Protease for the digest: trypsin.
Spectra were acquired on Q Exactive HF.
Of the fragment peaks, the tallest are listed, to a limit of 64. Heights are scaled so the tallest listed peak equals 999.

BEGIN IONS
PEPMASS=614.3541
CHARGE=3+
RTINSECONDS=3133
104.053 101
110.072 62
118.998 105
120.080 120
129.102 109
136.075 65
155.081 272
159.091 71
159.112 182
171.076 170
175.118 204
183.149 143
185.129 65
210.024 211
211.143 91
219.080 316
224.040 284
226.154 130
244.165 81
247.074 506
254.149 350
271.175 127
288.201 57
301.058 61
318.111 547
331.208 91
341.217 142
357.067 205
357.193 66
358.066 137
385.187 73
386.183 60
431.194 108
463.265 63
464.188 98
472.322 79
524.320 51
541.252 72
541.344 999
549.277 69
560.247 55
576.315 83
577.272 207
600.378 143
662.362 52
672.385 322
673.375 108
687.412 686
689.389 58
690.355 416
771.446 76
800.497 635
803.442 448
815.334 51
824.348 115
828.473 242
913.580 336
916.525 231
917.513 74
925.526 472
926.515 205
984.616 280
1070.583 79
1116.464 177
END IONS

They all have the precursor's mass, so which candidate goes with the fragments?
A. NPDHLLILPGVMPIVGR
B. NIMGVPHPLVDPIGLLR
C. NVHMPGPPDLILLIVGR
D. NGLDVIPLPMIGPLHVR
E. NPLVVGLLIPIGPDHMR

A, peptide NPDHLLILPGVMPIVGR. Looking at matched b and y ions, we get 14 for A, 2 for B, 2 for C, 1 for D and 1 for E.

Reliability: high, 99%
Peak labels: 541.344: y5, 925.526: y9, 803.442: b7, 690.355: b6, 254.149: int. PGV, 672.385: y6, 828.473: y8, 916.525: b8, 577.272: b5, 175.118: y1, 271.175: y5^2+, 104.053: Imm-M, 464.188: b4, 331.208: y3, 576.315: int. PDHLL, 771.446: y7, 385.187: int. PGVM, 549.277: a5, 463.265: y9^2+, 110.072: Imm-H, 560.247: b5-NH3, 662.362: a6, 524.320: y5-NH3